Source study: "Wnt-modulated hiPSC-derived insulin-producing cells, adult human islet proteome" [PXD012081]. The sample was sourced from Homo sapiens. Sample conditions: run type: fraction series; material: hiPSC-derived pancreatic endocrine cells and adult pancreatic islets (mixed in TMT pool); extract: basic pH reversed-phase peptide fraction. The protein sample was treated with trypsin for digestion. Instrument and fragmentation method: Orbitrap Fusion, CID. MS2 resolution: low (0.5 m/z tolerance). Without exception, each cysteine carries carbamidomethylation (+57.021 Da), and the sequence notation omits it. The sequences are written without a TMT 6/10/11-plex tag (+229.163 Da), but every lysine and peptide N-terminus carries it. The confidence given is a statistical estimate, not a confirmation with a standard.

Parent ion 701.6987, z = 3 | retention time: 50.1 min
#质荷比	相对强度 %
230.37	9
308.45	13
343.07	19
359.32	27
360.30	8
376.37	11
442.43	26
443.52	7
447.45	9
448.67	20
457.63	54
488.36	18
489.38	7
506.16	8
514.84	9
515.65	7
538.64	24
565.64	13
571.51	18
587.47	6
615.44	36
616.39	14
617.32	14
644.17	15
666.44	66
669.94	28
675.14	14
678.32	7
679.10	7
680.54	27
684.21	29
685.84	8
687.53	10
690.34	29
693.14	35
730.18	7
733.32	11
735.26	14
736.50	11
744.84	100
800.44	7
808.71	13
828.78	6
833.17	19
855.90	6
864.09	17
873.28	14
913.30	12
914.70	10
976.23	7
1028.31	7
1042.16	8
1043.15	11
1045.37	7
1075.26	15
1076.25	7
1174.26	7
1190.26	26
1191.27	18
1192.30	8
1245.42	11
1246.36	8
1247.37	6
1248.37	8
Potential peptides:
* TELCENVDPNSPAAK [99%]
Precursor error: +1.1 ppm; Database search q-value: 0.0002; Protein: Metabotropic glutamate receptor 7 (GRM7, Q14831); Order not fixed by the main ion series: T1-C4, E5-N6, N10-S11, P12-A13
Assignments:
y4 615.44
y7 913.30
y7 2+ 457.63
y8 1028.31
y8 2+ 514.84
y11 2+ 685.84
b4 733.32
b6 976.23
b7 1075.26
b8 1190.26
b9 2+ 644.17
b11 2+ 744.84
b13 2+ 828.78
b14 2+ 864.09
y5-H2O 684.21
y4 isotope 616.39
b7 isotope 1076.25
b8 isotope 1191.27